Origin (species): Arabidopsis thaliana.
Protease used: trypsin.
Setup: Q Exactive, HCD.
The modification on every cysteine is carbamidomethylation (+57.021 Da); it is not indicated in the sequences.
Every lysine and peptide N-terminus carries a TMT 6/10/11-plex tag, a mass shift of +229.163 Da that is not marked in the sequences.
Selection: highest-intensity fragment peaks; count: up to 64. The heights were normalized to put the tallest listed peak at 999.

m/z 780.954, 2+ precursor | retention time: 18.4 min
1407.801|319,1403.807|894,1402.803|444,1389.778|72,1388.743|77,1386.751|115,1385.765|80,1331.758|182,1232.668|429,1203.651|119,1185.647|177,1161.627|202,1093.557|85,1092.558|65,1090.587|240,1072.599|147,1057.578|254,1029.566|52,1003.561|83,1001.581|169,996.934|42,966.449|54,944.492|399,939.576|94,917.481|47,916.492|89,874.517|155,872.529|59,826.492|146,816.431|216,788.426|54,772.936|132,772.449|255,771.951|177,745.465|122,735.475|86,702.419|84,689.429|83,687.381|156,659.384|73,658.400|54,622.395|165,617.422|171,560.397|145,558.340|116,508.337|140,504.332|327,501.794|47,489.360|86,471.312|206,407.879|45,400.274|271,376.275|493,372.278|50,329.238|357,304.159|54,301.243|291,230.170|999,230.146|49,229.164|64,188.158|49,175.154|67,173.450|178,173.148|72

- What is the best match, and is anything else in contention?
  VAASEEQIQK - 99%

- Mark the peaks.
  376.275 -> y1+ +K | 504.332 -> y2+ +Q | 617.422 -> y3+ +I | 745.465 -> y4+ +Q | 874.517 -> y5+ +E | 1003.561 -> y6+ +E | 1090.587 -> y7+ +S | 1161.627 -> y8+ +A | 1232.668 -> y9+ +A | 329.238 -> b1+ +V | 400.274 -> b2+ +A | 471.312 -> b3+ +A | 558.340 -> b4+ +S | 687.381 -> b5+ +E | 816.431 -> b6+ +E | 944.492 -> b7+ +Q | 1057.578 -> b8+ +I | 1185.647 -> b9+ +Q | 1072.599 -> y7-H2O+ | 301.243 -> a1+ | 372.278 -> a2+ | 916.492 -> a7+ | 771.951 -> precursor-H2O++ | 772.449 -> precursor-NH3++ | 230.170 -> intact tag